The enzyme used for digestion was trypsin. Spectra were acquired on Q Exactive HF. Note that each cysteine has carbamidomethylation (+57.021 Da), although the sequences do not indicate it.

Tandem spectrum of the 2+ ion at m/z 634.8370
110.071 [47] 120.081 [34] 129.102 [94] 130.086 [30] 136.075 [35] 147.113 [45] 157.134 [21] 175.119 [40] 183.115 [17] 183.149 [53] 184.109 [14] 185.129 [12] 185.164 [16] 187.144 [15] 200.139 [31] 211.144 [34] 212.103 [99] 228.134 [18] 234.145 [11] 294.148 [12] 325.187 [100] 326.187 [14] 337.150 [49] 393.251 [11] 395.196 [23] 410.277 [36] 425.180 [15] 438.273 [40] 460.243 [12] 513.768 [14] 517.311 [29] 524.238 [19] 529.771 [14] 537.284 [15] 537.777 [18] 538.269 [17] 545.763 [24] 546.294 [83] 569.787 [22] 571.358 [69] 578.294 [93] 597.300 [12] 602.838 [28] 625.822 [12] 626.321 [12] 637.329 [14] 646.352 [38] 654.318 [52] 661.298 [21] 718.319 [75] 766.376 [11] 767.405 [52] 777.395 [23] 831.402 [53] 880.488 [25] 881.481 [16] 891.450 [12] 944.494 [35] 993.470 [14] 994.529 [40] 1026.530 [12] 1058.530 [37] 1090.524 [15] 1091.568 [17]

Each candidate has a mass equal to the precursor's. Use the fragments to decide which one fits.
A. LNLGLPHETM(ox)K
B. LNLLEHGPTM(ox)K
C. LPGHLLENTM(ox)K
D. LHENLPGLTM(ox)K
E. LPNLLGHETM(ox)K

Chosen: E (LPNLLGHETM(ox)K). The b and y ion matches total 7 for A, 5 for B, 7 for C, 4 for D and 14 for E.

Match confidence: high, 99%
Peaks accounted for: b3+ at 325.187 | y1-H2O+ at 129.102 | y10++ at 578.294 | y10-CH4SO++ at 546.294 | y6+ at 718.319 | y7+ at 831.402 | a2+ at 183.149 | y6-CH4SO+ at 654.318 | y7-CH4SO+ at 767.405 | imm. H at 110.071 | y1+ at 147.113 | y9-CH4SO+ at 994.529 | b4+ at 438.273 | y9+ at 1058.530 | a4+ at 410.277 | y8+ at 944.494 | b2+ at 211.144 | y1-NH3+ at 130.086 | prec-CH4SO++ at 602.838 | y8-CH4SO+ at 880.488 | y3+ at 395.196 | y10-NH3++ at 569.787 | y5+ at 661.298 | y4+ at 524.238 | GHET internal at 425.180 | y9++ at 529.771 | y2+ at 294.148 | y5-CH4SO+ at 597.300 | y4-CH4SO+ at 460.243 | prec-NH3++ at 626.321